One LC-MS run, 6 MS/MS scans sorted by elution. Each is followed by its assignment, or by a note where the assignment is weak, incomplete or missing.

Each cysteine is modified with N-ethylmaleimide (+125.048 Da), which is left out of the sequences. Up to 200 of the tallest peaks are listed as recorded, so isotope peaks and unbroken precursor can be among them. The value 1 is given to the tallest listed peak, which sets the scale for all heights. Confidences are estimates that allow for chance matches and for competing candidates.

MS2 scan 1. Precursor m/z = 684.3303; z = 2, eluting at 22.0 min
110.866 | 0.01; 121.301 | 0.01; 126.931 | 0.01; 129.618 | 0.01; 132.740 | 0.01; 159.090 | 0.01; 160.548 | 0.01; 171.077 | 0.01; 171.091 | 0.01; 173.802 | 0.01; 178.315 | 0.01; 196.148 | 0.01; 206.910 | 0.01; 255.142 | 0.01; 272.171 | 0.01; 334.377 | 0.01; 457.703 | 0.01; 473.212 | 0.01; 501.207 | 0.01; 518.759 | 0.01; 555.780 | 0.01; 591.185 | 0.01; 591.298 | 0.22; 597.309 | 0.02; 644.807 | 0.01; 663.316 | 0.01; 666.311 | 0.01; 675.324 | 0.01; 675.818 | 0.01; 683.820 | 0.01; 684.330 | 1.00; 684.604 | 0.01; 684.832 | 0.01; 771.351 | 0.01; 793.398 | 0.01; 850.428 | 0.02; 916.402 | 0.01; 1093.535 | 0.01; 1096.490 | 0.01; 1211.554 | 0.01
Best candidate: ADAGWGGRPGGNPR
Chance of being right: 90%
Modifications: none | Calculated monoisotopic mass: 1366.6490 Da | Explained intensity: 95% | Cleavages seen: 5 of 13 | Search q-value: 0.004 | Order not fixed by the main ion series: A1-D2, G4-W5, G6-R8, P9-N12, P13-R14
Peak labels: y2 (272.171); y6 (597.309); y11(2+) (555.780); y12(2+) (591.298); b5 (501.207); b8 (771.351); b12 (1096.490); y2-NH3 (255.142); y8-NH3 (793.398); y9-NH3 (850.428); y10-NH3(2+) (518.759); y11-NH3 (1093.535); a5 (473.212); prec-H2O(2+) (675.324); prec(2+) (684.330); imm W (159.090); prec(2+) 13C (684.832)

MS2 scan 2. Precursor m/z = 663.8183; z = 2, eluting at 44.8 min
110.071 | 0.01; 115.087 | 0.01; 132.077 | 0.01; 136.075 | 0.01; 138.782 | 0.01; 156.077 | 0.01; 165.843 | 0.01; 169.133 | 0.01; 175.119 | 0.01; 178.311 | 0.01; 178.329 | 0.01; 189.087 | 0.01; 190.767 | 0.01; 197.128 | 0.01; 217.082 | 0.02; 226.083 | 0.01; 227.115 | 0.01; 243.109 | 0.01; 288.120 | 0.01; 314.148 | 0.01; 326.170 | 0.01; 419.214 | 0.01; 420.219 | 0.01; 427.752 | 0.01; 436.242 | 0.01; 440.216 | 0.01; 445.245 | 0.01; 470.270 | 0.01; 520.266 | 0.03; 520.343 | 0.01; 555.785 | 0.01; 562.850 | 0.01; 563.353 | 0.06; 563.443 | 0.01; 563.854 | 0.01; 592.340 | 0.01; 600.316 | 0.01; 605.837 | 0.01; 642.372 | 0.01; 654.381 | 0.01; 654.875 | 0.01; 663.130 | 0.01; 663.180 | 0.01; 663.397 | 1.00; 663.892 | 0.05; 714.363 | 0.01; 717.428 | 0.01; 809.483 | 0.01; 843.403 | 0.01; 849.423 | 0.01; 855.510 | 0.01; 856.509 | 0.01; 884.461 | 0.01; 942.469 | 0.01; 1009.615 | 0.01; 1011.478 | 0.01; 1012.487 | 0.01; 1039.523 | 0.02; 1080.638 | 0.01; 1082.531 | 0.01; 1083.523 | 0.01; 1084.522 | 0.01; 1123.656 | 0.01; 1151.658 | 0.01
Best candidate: TDAPVENPYLAH
Chance of being right: 99%
Modifications: none | Calculated monoisotopic mass: 1325.6252 Da | Explained intensity: 10% | Cleavages seen: 8 of 11 | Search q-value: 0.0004 | Order not fixed by the main ion series: T1-D2, P8-L10
Peak labels: y1 (156.077); y2 (227.115); y5 (600.316); y6 (714.363); y7 (843.403); y8 (942.469); y9 (1039.523); y9(2+) (520.266); y10(2+) (555.785); b2 (217.082); b3 (288.120); a2 (189.087); int(PVE) (326.170); int(PVEN) (440.216); int(PYLA) (445.245); imm H (110.071); imm Y (136.075)

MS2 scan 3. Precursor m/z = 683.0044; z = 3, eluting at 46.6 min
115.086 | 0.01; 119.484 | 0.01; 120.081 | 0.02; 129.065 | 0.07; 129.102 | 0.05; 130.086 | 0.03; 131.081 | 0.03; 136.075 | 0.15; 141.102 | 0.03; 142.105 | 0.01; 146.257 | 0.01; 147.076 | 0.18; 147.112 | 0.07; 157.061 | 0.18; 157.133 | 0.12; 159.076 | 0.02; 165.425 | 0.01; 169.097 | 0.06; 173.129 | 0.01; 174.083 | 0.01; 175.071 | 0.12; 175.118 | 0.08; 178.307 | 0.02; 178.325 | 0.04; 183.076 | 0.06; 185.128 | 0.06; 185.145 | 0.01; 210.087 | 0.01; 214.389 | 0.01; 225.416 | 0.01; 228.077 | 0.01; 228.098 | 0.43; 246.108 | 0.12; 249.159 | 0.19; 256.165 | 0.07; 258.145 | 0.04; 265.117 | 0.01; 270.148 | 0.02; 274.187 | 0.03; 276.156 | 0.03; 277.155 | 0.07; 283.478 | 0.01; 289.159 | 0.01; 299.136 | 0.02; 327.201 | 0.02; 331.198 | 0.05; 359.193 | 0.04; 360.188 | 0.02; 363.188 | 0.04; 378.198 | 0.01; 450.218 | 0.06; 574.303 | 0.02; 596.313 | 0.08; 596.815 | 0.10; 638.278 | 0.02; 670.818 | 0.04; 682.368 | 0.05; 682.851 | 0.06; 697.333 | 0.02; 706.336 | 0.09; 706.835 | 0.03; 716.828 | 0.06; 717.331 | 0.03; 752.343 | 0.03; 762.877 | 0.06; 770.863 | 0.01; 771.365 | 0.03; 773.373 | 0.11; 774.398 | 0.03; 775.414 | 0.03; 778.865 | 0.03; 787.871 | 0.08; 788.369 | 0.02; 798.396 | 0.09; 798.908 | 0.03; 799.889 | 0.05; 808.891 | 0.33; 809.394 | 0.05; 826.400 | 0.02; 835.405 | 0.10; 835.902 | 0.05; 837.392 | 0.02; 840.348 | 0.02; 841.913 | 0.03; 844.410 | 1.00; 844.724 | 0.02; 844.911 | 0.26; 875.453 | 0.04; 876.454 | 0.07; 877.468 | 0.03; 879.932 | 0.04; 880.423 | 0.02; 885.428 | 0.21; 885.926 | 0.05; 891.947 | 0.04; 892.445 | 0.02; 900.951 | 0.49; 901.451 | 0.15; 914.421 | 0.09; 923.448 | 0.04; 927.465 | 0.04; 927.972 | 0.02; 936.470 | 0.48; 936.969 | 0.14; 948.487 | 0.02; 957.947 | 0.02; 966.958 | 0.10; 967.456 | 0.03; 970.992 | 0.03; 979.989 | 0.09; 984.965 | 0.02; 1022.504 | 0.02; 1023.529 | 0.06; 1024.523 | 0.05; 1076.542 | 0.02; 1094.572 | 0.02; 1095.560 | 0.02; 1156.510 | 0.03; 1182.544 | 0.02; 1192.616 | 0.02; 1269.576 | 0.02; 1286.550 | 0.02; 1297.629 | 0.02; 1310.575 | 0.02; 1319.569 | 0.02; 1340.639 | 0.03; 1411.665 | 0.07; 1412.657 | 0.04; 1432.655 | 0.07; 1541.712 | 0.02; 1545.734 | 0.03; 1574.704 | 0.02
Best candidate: SSAIAALCSSEKDELIQR at M+1
Chance of being right: 85%
Modifications: only the fixed ones | Calculated monoisotopic mass: 2045.0099 Da | Explained intensity: 57% | Cleavages seen: 8 of 17 | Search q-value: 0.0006 | Order not fixed by the main ion series: C8-Q17
Peak labels: y1 (175.118); y11 (1432.655); y11(2+) (716.828); y12 (1545.734); y12(2+) (773.373); y13(2+) (808.891); y14(2+) (844.410); y15(2+) (900.951); y16(2+) (936.470); y17(2+) (979.989); b2 (175.071); b3 (246.108); b4 (359.193); y6-H2O(2+) (378.198); y13-H2O(2+) (799.889); y14-H2O(2+) (835.405); y15-H2O(2+) (891.947); y16-H2O(2+) (927.465); y17-H2O(2+) (970.992); b2-H2O (157.061); b3-H2O (228.098); a2 (147.076); int(SA-CO) (131.081); int(AI-CO) (157.133); int(SA) (159.076); int(AI) (185.128); int(AIAA) (327.201); y11(2+) 13C (717.331); y13(2+) 13C (809.394); y14-H2O(2+) 13C (835.902); y14(2+) 13C (844.911); y15-H2O(2+) 13C (892.445); y15(2+) 13C (901.451); y16-H2O(2+) 13C (927.972); y16(2+) 13C (936.969)

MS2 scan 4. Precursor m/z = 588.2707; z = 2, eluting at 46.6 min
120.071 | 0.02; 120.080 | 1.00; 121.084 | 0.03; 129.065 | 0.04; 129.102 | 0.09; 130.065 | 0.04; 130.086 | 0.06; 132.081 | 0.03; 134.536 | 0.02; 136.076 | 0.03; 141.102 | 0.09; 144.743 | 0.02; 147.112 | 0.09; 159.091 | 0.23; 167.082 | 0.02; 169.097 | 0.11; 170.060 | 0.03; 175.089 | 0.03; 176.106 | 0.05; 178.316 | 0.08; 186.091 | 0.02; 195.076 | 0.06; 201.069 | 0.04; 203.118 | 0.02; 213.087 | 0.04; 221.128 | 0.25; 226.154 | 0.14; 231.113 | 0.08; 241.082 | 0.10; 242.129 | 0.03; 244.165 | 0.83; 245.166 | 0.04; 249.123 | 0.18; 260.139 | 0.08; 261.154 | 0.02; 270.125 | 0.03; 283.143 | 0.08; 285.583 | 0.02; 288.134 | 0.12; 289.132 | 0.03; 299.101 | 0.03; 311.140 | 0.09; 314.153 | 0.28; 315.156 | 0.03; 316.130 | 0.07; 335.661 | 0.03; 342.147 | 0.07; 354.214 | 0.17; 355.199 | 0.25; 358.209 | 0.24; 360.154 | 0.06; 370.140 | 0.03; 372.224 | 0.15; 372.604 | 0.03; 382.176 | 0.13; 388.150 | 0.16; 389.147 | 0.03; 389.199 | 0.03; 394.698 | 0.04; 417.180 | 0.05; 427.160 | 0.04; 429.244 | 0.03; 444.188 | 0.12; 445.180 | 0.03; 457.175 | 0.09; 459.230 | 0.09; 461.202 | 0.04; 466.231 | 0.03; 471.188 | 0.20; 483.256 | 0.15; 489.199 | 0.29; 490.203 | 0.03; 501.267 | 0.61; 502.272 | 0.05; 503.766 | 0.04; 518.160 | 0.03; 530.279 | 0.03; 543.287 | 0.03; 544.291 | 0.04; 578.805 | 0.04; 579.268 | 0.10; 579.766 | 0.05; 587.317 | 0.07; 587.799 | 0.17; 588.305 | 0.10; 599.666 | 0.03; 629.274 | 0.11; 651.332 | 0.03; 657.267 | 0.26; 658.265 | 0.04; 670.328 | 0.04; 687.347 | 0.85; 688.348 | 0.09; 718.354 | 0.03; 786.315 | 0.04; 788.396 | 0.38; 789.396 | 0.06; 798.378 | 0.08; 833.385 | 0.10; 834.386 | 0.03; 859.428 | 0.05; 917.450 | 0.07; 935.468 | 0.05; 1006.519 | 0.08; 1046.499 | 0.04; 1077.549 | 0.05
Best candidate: EE(-h2o)FTWEQPK
Chance of being right: 45%
Alternatives: E(-h2o)EFTWEQPK [40%]
Same sequence; the site is what is uncertain.
Peak labels for the leading candidate: y1 (147.112); y2 (244.165); y3 (372.224); y4 (501.267); y5 (687.347); y6 (788.396); y6(2+) (394.698); y7 (935.468); y8 (1046.499); b2 (241.082); b3 (388.150); b4 (489.199); y1-H2O (129.102); y1-NH3 (130.086); y2-H2O (226.154); y3-H2O (354.214); y3-NH3 (355.199); y4-H2O (483.256); y4-H2O(2+) (242.129); y5-NH3 (670.328); y5-NH3(2+) (335.661); y7-H2O (917.450); y7-H2O(2+) (459.230); b3-H2O (370.140); b4-H2O (471.188); b5-H2O (657.267); b6-H2O (786.315); a2 (213.087); a3 (360.154); a4 (461.202); prec-H2O(2+) (579.268); int(FT-CO) (221.128); int(FT-H2O) (231.113); int(FT) (249.123); int(TW-CO) (260.139); int(TW-H2O) (270.125); int(TW) (288.134); int(WE) (316.130); int(TWE) (417.180); int(WEQ) (444.188); imm F (120.080); imm W (159.091); imm F 13C (121.084); y2 13C (245.166); b4 13C (490.203); y4 13C (502.272); prec-H2O(2+) 13C (579.766); b5-H2O 13C (658.265); y5 13C (688.348); y6 13C (789.396)

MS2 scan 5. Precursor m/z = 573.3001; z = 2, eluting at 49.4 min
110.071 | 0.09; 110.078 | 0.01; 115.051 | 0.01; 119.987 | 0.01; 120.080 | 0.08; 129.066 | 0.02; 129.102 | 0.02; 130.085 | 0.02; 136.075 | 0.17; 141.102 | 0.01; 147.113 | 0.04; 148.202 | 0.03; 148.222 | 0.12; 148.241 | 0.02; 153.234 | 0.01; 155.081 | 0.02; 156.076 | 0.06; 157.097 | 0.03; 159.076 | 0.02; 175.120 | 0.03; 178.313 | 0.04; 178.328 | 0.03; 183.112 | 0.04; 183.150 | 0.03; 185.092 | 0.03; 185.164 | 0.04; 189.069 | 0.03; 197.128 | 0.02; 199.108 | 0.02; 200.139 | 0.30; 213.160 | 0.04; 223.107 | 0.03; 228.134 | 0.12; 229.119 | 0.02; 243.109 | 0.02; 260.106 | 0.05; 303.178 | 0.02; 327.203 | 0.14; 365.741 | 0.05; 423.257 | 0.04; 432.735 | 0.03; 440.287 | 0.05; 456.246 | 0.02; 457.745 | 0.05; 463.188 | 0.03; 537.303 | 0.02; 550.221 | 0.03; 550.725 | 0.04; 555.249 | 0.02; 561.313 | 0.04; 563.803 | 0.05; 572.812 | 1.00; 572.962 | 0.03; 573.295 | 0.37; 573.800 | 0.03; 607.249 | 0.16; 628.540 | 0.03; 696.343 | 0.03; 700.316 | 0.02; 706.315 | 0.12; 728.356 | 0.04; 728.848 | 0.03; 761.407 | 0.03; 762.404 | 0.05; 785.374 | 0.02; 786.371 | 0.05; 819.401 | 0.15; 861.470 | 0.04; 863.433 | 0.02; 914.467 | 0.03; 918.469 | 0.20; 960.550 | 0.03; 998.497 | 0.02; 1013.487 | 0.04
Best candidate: NIVLVGSGSYH
Chance of being right: 99%
Modifications: none | Calculated monoisotopic mass: 1144.5877 Da | Explained intensity: 36% | Cleavages seen: 6 of 10 | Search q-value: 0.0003 | Order not fixed by the main ion series: N1-I2, S7-Y10
Peak labels: y1 (156.076); y5 (550.221); y6 (607.249); y7 (706.315); y8 (819.401); y9 (918.469); b2 (228.134); b3 (327.203); b4 (440.287); b4-NH3 (423.257); a2 (200.139); int(VG-CO) (129.102); int(VG) (157.097); int(IV-CO) (185.164); int(IV) (213.160); imm H (110.071); imm Y (136.075)

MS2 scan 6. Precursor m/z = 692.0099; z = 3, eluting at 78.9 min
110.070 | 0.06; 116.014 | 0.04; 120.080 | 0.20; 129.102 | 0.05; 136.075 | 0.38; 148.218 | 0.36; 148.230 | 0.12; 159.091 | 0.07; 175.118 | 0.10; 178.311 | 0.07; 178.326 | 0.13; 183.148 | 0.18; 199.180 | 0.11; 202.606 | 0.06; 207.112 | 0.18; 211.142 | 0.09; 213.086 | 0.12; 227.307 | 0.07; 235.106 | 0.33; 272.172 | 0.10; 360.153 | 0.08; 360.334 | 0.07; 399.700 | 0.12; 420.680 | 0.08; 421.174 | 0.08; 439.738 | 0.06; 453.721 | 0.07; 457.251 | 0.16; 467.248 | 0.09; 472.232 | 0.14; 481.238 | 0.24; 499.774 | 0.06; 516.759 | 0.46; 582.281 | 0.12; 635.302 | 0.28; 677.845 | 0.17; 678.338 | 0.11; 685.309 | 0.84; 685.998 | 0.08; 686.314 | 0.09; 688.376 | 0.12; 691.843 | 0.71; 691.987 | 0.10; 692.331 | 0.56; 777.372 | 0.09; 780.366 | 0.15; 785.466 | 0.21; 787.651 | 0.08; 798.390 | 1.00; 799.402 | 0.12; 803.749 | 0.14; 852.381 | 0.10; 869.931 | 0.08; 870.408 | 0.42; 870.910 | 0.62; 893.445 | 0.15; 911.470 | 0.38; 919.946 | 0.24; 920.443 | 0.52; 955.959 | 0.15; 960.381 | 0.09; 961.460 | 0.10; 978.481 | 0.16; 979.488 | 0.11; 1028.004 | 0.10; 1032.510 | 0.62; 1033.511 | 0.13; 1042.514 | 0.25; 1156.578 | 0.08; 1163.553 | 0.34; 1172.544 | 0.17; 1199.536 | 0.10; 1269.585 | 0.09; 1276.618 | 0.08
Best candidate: LD(-h2o)HQLVDSAAMLICANPR
Chance of being right: 70%
Alternatives: LDHQLVD(-h2o)SAAMLICANPR [5%]
Same sequence; the site is what is uncertain.
Peak labels for the leading candidate: y1 (175.118); y2 (272.172); y4 (457.251); y5 (685.309); y6 (798.390); y6(2+) (399.700); y7 (911.470); y8 (1042.514); b6 (688.376); b9 (961.460); b9(2+) (481.238); b10 (1032.510); b10(2+) (516.759); b11 (1163.553); b11(2+) (582.281); b12 (1276.618); b9-H2O(2+) (472.232); prec-H2O(3+) (685.998); imm H (110.070); y5 13C (686.314); b10 13C (1033.511)

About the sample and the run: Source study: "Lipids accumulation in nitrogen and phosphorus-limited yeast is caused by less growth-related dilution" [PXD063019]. Species in the dataset: Yarrowia lipolytica and Rhodotorula toruloides. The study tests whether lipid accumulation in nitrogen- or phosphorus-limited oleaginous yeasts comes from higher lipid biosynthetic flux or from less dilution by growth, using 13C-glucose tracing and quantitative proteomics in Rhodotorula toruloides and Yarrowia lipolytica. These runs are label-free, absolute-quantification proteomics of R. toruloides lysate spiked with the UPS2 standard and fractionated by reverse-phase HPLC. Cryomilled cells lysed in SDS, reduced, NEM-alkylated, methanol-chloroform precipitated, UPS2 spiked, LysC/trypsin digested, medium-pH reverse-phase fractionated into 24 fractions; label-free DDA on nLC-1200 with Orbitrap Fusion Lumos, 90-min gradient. Conditions of this sample: strain: IFO0880; material: cells; method: label-free data-dependent acquisition, Orbitrap Fusion Lumos. The digest was prepared with trypsin. Spectra were acquired by HCD fragmentation.